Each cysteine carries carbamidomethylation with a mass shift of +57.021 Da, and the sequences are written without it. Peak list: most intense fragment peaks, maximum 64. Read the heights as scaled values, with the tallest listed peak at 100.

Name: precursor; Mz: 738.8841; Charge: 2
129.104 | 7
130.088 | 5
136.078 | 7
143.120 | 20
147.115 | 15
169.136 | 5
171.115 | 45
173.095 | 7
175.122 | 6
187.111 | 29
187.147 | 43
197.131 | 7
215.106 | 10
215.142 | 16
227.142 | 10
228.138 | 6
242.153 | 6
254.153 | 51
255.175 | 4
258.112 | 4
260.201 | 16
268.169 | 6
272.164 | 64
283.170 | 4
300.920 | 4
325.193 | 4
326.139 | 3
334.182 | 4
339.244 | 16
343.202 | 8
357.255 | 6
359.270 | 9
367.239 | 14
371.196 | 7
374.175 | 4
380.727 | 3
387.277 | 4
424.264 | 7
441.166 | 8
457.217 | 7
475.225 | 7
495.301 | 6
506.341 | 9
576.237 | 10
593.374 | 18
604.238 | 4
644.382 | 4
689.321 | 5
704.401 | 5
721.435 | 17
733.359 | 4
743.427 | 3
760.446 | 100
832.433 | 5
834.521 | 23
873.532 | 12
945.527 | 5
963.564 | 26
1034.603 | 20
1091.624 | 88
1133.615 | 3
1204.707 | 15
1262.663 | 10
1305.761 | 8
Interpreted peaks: 175.122 -> y1 +R | 387.277 -> y3 +VL | 760.446 -> y6 +PFE | 380.727 -> y6++ | 873.532 -> y7 +I | 1133.615 -> y9 +N(-17.03)Y | 1262.663 -> y10 +E | 215.106 -> b2 +DV | 441.166 -> b4 +EN(-17.03) | 604.238 -> b5 +Y | 743.427 -> y6-NH3 | 326.139 -> b3-H2O | 187.111 -> a2 | 576.237 -> a5 | 374.175 -> N(-17.03)YI internal | 136.078 -> Imm-Y
Best candidate: DVEN(-17.03)YIPFEVLR
Confidence in the match: favoured
Neutral mass: 1475.754 Da

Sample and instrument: Sample conditions: material: bacterial cells; medium: meat simulation medium; time: exponential growth phase. The peptides result from digestion with trypsin. MS2 spectra: HCD, acquired on Q Exactive HF-X.